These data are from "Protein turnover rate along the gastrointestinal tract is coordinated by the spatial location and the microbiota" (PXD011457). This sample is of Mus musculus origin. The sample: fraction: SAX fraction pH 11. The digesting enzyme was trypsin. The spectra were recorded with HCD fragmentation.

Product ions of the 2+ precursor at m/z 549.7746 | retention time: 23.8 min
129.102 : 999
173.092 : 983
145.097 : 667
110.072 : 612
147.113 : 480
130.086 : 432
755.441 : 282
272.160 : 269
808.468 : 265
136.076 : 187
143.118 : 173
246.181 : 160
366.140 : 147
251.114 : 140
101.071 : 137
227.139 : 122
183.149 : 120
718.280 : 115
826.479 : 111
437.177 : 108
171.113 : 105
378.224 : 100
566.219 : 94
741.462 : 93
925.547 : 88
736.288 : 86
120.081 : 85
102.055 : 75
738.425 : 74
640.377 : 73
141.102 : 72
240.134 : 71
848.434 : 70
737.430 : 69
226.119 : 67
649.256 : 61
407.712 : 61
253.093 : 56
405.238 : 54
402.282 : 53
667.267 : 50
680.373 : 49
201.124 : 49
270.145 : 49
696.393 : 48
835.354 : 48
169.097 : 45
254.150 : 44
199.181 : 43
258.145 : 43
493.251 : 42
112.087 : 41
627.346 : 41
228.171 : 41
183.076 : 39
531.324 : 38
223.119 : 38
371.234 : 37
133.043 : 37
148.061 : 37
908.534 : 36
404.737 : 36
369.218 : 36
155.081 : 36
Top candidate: (+42.01)-AHDAETSVVK (0.99)
Mods: acetylation on the N-terminus
Calculated mass: 1097.5353 Da
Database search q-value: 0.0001
Protein: Calpain-13 (Capn13, Q3UW68)
Fragment ions: 147.113: y1 | 246.181: y2 | 848.434: y8 | 493.251: y9++ | 251.114: b2 | 366.140: b3 | 437.177: b4 | 566.219: b5 | 667.267: b6 | 129.102: y1-H2O | 130.086: y1-NH3 | 228.171: y2-H2O | 649.256: b6-H2O | 736.288: b7-H2O | 835.354: b8-H2O | 223.119: a2 | 102.055: immonium E | 110.072: immonium H